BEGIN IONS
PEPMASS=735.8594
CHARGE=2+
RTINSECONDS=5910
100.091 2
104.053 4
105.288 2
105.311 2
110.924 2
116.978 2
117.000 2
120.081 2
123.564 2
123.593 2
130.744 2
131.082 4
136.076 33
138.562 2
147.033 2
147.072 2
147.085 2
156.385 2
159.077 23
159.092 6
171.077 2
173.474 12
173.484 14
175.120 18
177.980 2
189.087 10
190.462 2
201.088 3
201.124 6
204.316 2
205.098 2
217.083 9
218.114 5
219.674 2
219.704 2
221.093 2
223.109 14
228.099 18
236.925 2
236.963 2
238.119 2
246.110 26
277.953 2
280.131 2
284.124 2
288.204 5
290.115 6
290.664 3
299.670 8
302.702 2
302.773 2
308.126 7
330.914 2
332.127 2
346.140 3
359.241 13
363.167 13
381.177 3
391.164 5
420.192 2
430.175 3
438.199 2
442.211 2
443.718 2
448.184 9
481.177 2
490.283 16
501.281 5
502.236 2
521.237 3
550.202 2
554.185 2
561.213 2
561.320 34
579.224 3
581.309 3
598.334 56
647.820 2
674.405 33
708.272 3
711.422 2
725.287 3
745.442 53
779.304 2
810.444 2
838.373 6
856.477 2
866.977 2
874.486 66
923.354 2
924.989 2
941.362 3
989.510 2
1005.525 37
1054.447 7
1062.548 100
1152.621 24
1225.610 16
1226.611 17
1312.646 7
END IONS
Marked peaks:
y1 +R: 175.120
y2 +I: 288.204
y3 +A: 359.241
y4 +M: 490.283
y5 +A: 561.320
y6 +L: 674.405
y7 +A: 745.442
y8 +E: 874.486
y9 +M: 1005.525
y10 +G: 1062.548
y11 +Y: 1225.610
y12 +S: 1312.646
b2 +TG: 159.077
b3 +S: 246.110
y8-H2O: 856.477
y12-H2O²⁺: 647.820
b3-H2O: 228.099
b4-H2O: 391.164
b5-H2O: 448.184
b6-H2O: 579.224
b7-H2O: 708.272
b8-H2O: 779.304
a2: 131.082
a3: 218.114
internal EA: 201.088
internal YG: 221.093
internal GSY-H2O: 290.115
internal GSY: 308.126
internal MEA: 332.127
internal YGME: 481.177
immonium M: 104.053
immonium Y: 136.076
y11 isotope: 1226.611
Peptide: TGSYGMEALAMAIR (0.99)
Mods: none
Molecular formula: C62H103N17O20S2
Calculated mass: 1469.7007 Da
Error: +2.4 ppm
Share of listed intensity explained: 66%
Bond coverage: 12 of 13
Protein: Glutamate synthase domain-containing protein (DVU_0671, Q72EA7)
Neutral mass: 1469.704 Da
Order not fixed by the main ion series: T1-G2

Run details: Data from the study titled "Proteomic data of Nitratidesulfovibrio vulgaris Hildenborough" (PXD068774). The sample under study is from Nitratidesulfovibrio vulgaris str. Hildenborough. Experimental condition: strain: Hildenborough DSM 644; material: whole cell pellet; treatment: no sulfamethoxazole; dose: 0 µM; medium: hydrogen, acetate, sulfate; time: day 31, late stationary phase; extract: tryptic digest of crude extract. Cleaved with trypsin. Peptides were fragmented with HCD and the spectra were recorded on Orbitrap Fusion.